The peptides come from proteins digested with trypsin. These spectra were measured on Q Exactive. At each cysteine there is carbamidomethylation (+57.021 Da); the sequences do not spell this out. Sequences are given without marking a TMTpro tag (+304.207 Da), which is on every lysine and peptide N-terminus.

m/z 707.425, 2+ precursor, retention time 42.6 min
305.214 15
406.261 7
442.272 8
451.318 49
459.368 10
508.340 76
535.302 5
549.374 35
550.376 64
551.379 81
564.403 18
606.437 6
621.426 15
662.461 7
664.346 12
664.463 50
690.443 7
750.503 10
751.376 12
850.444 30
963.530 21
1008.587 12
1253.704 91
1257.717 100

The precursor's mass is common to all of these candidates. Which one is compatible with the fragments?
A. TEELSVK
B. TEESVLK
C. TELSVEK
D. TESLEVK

Answer: B
Matches (b and y ions) = 7 for A, 10 for B, 5 for C and 5 for D.

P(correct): 0.99
Peaks accounted for:
  451.32 y1
  564.40 y2
  750.50 y4
  1008.59 y6
  406.26 b1
  535.30 b2
  664.35 b3
  751.38 b4
  850.44 b5
  963.53 b6
  305.21 cleaved tag